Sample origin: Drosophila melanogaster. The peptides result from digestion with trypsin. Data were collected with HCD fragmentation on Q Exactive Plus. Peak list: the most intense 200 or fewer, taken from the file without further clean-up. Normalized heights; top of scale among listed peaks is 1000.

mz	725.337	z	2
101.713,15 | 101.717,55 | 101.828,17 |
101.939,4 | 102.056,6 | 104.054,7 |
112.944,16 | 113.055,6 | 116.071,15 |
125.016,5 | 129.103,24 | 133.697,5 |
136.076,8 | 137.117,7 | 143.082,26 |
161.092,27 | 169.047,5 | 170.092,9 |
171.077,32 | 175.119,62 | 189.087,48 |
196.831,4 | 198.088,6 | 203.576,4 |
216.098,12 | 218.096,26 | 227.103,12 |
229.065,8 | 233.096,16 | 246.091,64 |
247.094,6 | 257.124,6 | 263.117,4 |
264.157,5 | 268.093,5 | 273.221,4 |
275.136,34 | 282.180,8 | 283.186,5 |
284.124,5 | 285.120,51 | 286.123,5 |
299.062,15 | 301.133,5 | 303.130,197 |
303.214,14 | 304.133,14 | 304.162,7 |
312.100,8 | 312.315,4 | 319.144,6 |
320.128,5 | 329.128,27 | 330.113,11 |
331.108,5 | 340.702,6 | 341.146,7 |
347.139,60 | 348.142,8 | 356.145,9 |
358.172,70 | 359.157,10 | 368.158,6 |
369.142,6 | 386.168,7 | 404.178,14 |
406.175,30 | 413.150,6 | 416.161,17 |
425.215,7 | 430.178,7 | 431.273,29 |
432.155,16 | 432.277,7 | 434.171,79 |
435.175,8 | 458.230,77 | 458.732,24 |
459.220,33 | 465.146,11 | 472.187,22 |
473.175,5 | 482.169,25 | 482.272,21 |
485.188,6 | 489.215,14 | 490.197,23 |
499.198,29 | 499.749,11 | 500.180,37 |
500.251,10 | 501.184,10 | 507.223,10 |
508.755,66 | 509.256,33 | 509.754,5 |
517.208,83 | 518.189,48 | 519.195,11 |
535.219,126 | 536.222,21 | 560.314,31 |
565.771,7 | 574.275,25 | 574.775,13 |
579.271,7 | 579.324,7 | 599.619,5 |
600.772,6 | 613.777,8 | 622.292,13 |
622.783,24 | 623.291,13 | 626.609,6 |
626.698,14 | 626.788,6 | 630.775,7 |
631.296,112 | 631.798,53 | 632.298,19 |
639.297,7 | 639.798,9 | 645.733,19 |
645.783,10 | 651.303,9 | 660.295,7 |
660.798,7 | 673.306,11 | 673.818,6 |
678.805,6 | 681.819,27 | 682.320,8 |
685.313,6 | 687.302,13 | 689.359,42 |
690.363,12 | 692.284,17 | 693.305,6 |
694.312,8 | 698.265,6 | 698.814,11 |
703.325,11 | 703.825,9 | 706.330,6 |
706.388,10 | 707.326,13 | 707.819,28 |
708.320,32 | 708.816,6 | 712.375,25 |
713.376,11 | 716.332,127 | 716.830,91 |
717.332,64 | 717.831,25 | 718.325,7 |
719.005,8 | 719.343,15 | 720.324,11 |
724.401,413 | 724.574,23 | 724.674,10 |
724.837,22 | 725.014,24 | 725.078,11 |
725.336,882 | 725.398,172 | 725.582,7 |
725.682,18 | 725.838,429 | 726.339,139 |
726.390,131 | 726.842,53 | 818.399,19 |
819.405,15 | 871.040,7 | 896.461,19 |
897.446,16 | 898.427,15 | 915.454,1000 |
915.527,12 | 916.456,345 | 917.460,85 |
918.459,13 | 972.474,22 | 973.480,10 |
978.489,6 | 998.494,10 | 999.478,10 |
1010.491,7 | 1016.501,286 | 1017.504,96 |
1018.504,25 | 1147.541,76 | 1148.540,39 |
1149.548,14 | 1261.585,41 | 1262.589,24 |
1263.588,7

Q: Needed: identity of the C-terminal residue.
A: Arginine (R)

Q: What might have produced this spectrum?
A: STNMTPEEEQKR - confident, 99%

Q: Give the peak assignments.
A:
| m/z | ion |
|---|---|
| 102.06 | imm E |
| 104.05 | imm M |
| 161.09 | a2 |
| 171.08 | b2-H2O |
| 175.12 | y1 |
| 189.09 | b2 |
| 198.09 | TN-H2O internal |
| 216.10 | TN internal |
| 218.10 | NM-CO internal |
| 227.10 | PE internal |
| 233.10 | MT internal |
| 246.09 | NM internal |
| 247.09 | NM internal isotope |
| 275.14 | a3 |
| 285.12 | b3-H2O |
| 286.12 | b3-H2O isotope |
| 303.13 | b3 |
| 303.21 | y2 |
| 304.13 | b3 isotope |
| 329.13 | TNM-H2O internal |
| 347.14 | TNM internal |
| 348.14 | TNM internal isotope |
| 356.15 | PEE internal |
| 406.18 | a4 |
| 416.16 | b4-H2O |
| 431.27 | y3 |
| 432.28 | y3 isotope |
| 434.17 | b4 |
| 435.18 | b4 isotope |
| 458.23 | y7++ |
| 458.73 | y7++ isotope |
| 485.19 | PEEE internal |
| 499.75 | y8-H2O++ |
| 500.25 | y8-H2O++ isotope |
| 507.22 | a5 |
| 508.76 | y8++ |
| 509.26 | y8++ isotope |
| 509.75 | y8++ 2nd isotope |
| 517.21 | b5-H2O |
| 518.19 | b5-NH3 |
| 519.20 | b5-NH3 isotope |
| 535.22 | b5 |
| 536.22 | b5 isotope |
| 560.31 | y4 |
| 574.28 | y9++ |
| 574.78 | y9++ isotope |
| 622.29 | y10-H2O++ |
| 622.78 | y10-NH3++ |
| 631.30 | y10++ |
| 631.80 | y10++ isotope |
| 632.30 | y10++ 2nd isotope |
| 673.31 | y11-NH3++ |
| 681.82 | y11++ |
| 682.32 | y11++ isotope |
| 689.36 | y5 |
| 690.36 | y5 isotope |
| 716.33 | parent-H2O++ |
| 716.83 | parent-H2O++ isotope |
| 717.33 | parent-H2O++ 2nd isotope |
| 717.83 | parent-H2O++ 3rd isotope |
| 725.34 | parent++ |
| 818.40 | y6 |
| 819.41 | y6 isotope |
| 897.45 | y7-H2O |
| 898.43 | y7-NH3 |
| 915.45 | y7 |
| 916.46 | y7 isotope |
| 917.46 | y7 2nd isotope |
| 918.46 | y7 3rd isotope |
| 998.49 | y8-H2O |
| 999.48 | y8-NH3 |
| 1016.50 | y8 |
| 1017.50 | y8 isotope |
| 1018.50 | y8 2nd isotope |
| 1147.54 | y9 |
| 1148.54 | y9 isotope |
| 1149.55 | y9 2nd isotope |
| 1261.59 | y10 |
| 1262.59 | y10 isotope |
| 1263.59 | y10 2nd isotope |